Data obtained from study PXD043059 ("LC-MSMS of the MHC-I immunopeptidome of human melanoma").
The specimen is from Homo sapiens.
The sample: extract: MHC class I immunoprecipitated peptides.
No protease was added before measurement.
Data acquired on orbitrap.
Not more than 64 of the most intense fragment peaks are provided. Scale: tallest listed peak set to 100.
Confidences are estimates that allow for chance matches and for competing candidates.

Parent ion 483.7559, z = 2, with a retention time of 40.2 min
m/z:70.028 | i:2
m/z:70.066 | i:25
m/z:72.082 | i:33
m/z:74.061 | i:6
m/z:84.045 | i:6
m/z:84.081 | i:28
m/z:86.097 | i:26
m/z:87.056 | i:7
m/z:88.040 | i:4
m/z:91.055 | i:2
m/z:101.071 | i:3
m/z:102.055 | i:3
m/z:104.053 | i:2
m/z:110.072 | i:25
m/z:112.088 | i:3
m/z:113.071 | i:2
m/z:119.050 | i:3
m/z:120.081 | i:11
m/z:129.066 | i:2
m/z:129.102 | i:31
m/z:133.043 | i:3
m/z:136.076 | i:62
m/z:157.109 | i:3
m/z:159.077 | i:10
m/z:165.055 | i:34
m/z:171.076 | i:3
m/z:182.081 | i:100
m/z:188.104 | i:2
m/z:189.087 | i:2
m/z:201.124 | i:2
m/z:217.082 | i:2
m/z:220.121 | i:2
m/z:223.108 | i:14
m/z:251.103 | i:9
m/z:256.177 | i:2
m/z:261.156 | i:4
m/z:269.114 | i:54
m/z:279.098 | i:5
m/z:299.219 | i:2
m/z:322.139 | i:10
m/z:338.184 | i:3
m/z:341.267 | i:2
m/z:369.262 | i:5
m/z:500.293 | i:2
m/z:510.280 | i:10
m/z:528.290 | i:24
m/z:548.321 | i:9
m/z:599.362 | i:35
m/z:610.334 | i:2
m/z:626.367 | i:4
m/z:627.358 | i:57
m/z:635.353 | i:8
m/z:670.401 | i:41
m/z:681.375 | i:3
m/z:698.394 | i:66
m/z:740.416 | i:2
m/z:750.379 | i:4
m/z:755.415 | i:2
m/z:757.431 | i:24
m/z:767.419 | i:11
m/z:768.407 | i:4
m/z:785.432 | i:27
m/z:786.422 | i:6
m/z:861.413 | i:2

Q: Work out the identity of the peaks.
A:
| m/z | ion |
|---|---|
| 182.081 | y1 |
| 269.114 | y2 |
| 528.290 | b5 |
| 627.358 | b6 |
| 698.394 | b7 |
| 785.432 | b8 |
| 251.103 | y2-H2O |
| 322.139 | y3-H2O |
| 510.280 | b5-H2O |
| 610.334 | b6-NH3 |
| 681.375 | b7-NH3 |
| 767.419 | b8-H2O |
| 768.407 | b8-NH3 |
| 500.293 | a5 |
| 599.362 | a6 |
| 670.401 | a7 |
| 757.431 | a8 |
| 159.077 | AS internal |
| 72.082 | imm. V |
| 86.097 | imm. L/I |
| 87.056 | imm. N |
| 112.088 | imm. R-NH3 |
| 136.076 | imm. Y |

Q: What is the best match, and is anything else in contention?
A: RLNGSVASY (99%)

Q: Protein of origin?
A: Terminal nucleotidyltransferase 5D (TENT5D, Q8NEK8), residues 62 to 70.

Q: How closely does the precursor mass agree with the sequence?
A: The computed m/z is 483.7538; the error is therefore +4.3 ppm.

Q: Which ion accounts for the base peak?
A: For m/z 182.081, the assignment is y1: the last residue (Y), charge 1+.